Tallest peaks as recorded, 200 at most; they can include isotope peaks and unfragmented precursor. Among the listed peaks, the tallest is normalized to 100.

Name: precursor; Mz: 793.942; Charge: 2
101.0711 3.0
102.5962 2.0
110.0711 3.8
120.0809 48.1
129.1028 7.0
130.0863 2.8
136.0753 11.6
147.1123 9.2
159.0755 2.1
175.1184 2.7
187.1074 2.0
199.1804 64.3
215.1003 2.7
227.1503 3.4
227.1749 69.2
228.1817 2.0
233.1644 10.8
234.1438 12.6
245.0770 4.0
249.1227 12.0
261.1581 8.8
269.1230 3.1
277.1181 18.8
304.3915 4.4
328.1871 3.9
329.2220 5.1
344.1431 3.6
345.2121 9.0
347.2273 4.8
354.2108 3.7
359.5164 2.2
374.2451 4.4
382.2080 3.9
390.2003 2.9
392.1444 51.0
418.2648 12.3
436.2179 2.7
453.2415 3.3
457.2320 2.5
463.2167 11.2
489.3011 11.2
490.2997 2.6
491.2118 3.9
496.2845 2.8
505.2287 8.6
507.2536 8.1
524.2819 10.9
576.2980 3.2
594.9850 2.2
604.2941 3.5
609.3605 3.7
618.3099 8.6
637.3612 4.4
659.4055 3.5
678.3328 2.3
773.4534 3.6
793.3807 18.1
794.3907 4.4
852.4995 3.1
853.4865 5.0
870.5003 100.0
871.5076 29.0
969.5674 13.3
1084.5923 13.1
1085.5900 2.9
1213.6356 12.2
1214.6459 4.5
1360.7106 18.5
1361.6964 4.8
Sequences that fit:
1. ILFEDVPNGLAALSK: 99%
Calculated mass: 1585.8716 Da
Intensity explained: 81%
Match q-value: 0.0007
Order taken from the database: G9-L10
Assigned peaks: 147.11 (y1), 234.14 (y2), 347.23 (y3), 418.26 (y4), 489.30 (y5), 659.41 (y7), 773.45 (y8), 870.50 (y9), 969.57 (y10), 1084.59 (y11), 1213.64 (y12), 1360.71 (y13), 227.17 (b2), 374.25 (b3), 618.31 (b5), 129.10 (y1-H2O), 130.09 (y1-NH3), 199.18 (a2), 187.11 (internal DV-CO), 215.10 (internal DV), 233.16 (internal LF-CO), 245.08 (internal ED), 249.12 (internal FE-CO), 261.16 (internal LF), 269.12 (internal PNG), 277.12 (internal FE), 344.14 (internal EDV), 382.21 (internal PNGL), 390.20 (internal LFE), 392.14 (internal FED), 453.24 (internal PNGLA), 491.21 (internal FEDV), 505.23 (internal LFED), 524.28 (internal PNGLAA), 120.08 (imm F), 490.30 (y5 iso1), 871.51 (y9 iso1), 1085.59 (y11 iso1), 1214.65 (y12 iso1)

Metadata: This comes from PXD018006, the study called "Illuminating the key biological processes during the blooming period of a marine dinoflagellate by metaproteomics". The sample is from Prorocentrum donghaiense. For digestion, trypsin was used. These are HCD spectra acquired on Q Exactive HF.